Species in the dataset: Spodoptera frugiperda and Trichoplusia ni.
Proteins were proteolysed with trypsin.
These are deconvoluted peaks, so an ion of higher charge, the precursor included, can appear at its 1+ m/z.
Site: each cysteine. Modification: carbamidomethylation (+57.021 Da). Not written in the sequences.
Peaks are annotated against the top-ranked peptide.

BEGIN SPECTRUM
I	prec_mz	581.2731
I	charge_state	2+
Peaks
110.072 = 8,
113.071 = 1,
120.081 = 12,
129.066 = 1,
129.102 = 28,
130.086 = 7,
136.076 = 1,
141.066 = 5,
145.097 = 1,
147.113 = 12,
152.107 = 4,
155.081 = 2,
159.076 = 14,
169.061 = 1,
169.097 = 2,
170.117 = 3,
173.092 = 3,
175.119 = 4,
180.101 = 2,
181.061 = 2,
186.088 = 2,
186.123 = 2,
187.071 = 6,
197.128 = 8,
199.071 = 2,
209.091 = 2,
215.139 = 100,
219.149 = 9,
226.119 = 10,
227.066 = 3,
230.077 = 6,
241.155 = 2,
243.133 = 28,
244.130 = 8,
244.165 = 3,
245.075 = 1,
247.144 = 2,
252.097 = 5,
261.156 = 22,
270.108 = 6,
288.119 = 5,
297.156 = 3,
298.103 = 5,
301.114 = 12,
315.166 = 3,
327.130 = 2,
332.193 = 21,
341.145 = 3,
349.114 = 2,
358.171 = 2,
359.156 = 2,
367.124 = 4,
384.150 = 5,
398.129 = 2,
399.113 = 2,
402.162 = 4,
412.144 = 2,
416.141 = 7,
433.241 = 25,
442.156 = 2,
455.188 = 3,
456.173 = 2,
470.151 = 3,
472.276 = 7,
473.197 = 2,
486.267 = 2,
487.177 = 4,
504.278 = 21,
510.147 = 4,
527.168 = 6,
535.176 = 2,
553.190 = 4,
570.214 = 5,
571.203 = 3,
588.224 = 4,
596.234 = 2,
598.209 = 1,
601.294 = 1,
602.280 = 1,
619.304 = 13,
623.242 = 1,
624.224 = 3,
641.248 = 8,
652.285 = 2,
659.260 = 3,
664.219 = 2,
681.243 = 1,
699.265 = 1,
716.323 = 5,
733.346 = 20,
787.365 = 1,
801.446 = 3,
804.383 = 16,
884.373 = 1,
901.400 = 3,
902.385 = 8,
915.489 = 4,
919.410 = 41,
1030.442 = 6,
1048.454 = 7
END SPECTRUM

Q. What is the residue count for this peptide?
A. 11 residues.

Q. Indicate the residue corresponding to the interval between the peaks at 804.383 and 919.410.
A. Subtraction gives 115.027, which matches the residue mass of asparagine (N) with deamidation (115.027).

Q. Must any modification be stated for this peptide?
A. Yes, it is modified: deamidation on N3.

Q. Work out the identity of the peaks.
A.
147.113	y(1)
261.156	y(2)
332.193	y(3)
433.241	y(4)
504.278	y(5)
619.304	y(6)
733.346	y(7)
804.383	y(8)
919.410	y(9)
1048.454	y(10)
243.133	b(2)
129.102	y(1)-H2O
130.086	y(1)-NH3
244.130	y(2)-NH3
315.166	y(3)-NH3
486.267	y(5)-H2O
601.294	y(6)-H2O
602.280	y(6)-NH3
716.323	y(7)-NH3
358.171	y(7)-H2O 2+
787.365	y(8)-NH3
902.385	y(9)-NH3
1030.442	y(10)-H2O
215.139	a(2)
145.097	internal AT-CO
155.081	internal AT-H2O
159.076	internal N[Deamidated]A-CO
173.092	internal AT
186.088	internal AN
187.071	internal N[Deamidated]A
227.066	internal EN[Deamidated]-H2O
230.077	internal ND
245.075	internal EN[Deamidated]
270.108	internal DAT-H2O
288.119	internal DAT
301.114	internal N[Deamidated]AN
359.156	internal DATA
402.162	internal NDAT
416.141	internal N[Deamidated]AND

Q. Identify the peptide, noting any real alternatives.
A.
- LEN[Deamidated]ANDATANK (high, 99%)

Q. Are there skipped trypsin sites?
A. No, none.

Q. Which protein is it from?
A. 46 kDa FK506-binding nuclear protein (FKBP46, Q26486, Spodoptera frugiperda), residues 125 to 135; number of other genes with the same peptide: 2.

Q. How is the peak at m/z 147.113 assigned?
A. m/z 147.113 is y(1): the last residue (K), charge 1+.

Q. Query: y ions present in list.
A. y1, y2, y3, y4, y5, y6, y7, y8, y9 and y10.